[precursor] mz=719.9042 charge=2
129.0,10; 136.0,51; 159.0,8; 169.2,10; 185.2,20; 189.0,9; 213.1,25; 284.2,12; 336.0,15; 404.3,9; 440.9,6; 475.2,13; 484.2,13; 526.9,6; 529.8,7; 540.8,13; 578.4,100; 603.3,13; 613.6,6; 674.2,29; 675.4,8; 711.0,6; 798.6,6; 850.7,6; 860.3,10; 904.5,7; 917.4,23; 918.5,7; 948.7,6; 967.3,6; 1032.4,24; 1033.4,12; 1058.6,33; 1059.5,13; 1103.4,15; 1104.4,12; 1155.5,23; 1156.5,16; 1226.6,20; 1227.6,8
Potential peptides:
1. IVAPPGGRSNITSLG	90%
Molecular formula: C62H107N19O20; Precursor mass error: -0.1 ppm; Cleavages seen: 6 of 14; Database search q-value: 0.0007; From protein: Dihydropyrimidinase-related protein 1 (Crmp1, P97427); Residues: 558-572; Precursor neutral mass: 1437.794 Da
Fragment ions: 185.2: a2, 189.0: y2, 213.1: b2, 284.2: b3, 475.2: b10++, 529.8: y11++, 578.4: y12++, 674.2: y7-NH3, 675.4: y7-NH3 M+1, 711.0: prec-H2O++, 904.5: y9, 1058.6: y11, 1059.5: y11 M+1, 1155.5: y12, 1156.5: y12 M+1, 1226.6: y13, 1227.6: y13 M+1

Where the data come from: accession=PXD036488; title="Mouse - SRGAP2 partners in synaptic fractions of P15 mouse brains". The sample was taken from Mus musculus. Sample details: strain: Swiss; material: brain synaptic membrane fraction; time: postnatal day 15; extract: co-immunoprecipitation, on-bead tryptic digest. Cleavage enzyme: trypsin. Mass spectrometer Orbitrap Fusion, fragmentation HCD. Fragment tolerance: 0.5 m/z.